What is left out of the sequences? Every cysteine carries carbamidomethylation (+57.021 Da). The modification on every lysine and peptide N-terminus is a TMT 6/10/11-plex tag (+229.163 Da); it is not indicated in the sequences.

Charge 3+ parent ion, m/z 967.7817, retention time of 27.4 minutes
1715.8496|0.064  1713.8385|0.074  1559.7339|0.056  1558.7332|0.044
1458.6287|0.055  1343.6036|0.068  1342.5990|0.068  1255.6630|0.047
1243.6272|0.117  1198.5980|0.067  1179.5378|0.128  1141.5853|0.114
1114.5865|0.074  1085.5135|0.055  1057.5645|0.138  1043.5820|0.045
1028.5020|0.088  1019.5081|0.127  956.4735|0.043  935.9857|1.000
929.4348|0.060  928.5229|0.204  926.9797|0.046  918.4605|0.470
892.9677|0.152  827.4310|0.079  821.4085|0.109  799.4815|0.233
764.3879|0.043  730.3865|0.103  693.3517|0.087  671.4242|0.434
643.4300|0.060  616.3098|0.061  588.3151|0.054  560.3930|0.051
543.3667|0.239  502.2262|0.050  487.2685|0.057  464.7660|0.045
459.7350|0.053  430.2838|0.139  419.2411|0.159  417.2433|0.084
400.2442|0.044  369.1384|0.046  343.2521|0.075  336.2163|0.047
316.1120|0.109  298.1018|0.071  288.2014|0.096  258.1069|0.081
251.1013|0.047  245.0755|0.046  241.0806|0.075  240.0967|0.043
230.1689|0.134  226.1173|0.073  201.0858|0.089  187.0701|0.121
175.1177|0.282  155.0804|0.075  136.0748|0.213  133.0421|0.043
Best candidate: LSLQQEEGEAEDYCTPGAFELER isolated at M+1
Confidence: probable
Elemental formula: C121[13C]4H191N30[15N]O46S | Monoisotopic mass: 2899.3385 Da | Matched intensity: 61% | Bond coverage: 18 of 22
Fragment ions:
  133.04 imm C(cam)
  136.07 imm Y
  155.08 internal-PG
  175.12 y1
  187.07 internal-EG
  201.09 internal-EA
  226.12 internal-PGA
  230.17 intact tag
  240.10 internal-QE-H2O
  245.08 internal-ED
  258.11 internal-QE
  298.10 internal-EEG-H2O
  316.11 internal-EEG
  343.25 b1
  417.24 y3
  430.28 b2
  459.74 y8^2+
  502.23 internal-PGAFE
  543.37 b3
  643.43 a4
  671.42 b4
  693.35 y5
  764.39 y6
  799.48 b5
  821.41 y7
  918.46 y8
  928.52 b6
  1019.51 y9
  1057.56 b7
  1114.59 b8
  1179.54 y10
  1243.63 b9
  1342.60 y11
  1343.60 y11 isotope
  1558.73 b12
  1559.73 b12 isotope

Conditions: Proteolytic enzyme: trypsin. Fragmented using HCD.